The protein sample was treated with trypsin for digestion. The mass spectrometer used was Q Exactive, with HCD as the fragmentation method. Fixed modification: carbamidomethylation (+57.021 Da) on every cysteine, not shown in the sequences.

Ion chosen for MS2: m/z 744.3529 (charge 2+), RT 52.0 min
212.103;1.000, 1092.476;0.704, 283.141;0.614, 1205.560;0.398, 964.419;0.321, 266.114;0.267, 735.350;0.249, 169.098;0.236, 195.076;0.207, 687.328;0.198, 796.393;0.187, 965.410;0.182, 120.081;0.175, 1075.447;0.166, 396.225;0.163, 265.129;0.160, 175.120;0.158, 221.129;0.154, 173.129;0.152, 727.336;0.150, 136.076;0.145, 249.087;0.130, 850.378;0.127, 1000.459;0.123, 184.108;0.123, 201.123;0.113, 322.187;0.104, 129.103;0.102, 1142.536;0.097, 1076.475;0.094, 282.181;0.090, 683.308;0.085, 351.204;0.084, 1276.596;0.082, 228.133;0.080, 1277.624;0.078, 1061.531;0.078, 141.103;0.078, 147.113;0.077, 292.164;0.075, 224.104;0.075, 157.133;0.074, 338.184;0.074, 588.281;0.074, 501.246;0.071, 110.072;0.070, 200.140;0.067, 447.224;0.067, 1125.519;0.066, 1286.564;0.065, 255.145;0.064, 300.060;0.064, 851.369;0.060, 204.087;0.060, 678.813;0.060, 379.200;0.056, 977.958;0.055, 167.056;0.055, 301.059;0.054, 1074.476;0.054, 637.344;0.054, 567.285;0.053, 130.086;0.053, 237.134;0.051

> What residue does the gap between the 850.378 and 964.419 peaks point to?
A gap of 114.041 fits asparagine (N), residue mass 114.043.

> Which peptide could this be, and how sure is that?
NPAIQNDFSYYR (confidence 0.99)

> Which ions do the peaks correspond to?
* 120.081 = Imm-F
* 136.076 = Imm-Y
* 141.103 = int(PA-CO)
* 169.098 = int(PA)
* 175.120 = y1
* 184.108 = a2
* 195.076 = b2-NH3
* 212.103 = b2
* 255.145 = a3
* 265.129 = b3-H2O
* 266.114 = b3-NH3
* 282.181 = int(PAI)
* 283.141 = b3
* 338.184 = y2
* 379.200 = b4-NH3
* 396.225 = b4
* 501.246 = y3
* 588.281 = y4
* 678.813 = y11-NH3^2+
* 687.328 = y11^2+
* 735.350 = y5
* 850.378 = y6
* 964.419 = y7
* 1074.476 = y8-H2O
* 1075.447 = y8-NH3
* 1092.476 = y8
* 1205.560 = y9
* 1276.596 = y10

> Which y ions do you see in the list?
y1, y2, y3, y4, y5, y6, y7, y8, y9, y10 and y11.

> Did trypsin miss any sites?
The peptide contains none.

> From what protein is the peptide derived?
CYFIP-related Rac1 interactor A (Cyria, Q8BHZ0), residues 148 to 159 (not unique: other genes encoding it, 1).

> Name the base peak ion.
The signal at m/z 212.103 corresponds to b2, namely the first 2 residues (NP), charge 1+.